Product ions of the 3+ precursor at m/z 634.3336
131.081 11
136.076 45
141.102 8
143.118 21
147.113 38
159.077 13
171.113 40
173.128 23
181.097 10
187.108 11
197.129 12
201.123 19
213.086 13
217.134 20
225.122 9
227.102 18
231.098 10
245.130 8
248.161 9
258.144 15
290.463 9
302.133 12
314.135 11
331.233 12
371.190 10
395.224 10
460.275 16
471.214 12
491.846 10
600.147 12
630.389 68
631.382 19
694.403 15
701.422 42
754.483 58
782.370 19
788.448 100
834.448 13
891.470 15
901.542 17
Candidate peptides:
- LGSPESAQTELSAGIELAK 99%
PTMs: none
Formula: C81H137N21O31
Theoretical neutral mass: 1899.9789 Da
Mass error: +0.0 ppm
Bonds covered: 9 of 18
Source protein: Beta-lactamase (hp0628, A5JGF3)
Taxon: Helicobacter pylori
Precursor neutral mass: 1899.979 Da
Labelled peaks:
131.081 SA-CO internal
143.118 a2
147.113 y1
159.077 SA internal
171.113 b2
201.123 y2-NH3
213.086 TE-H2O internal
227.102 PE internal
231.098 TE internal
258.144 b3
314.135 SPE internal
331.233 y3
371.190 AGIE internal
460.275 y4
630.389 y6
701.422 y7
788.448 y8
901.542 y9

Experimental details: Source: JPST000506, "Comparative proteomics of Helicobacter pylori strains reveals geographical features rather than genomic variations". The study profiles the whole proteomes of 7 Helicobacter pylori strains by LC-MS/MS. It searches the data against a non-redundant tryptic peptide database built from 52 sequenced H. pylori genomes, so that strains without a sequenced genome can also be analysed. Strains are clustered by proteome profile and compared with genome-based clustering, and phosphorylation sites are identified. Sample conditions: organism: Helicobacter pylori. Protein digestion was performed with trypsin.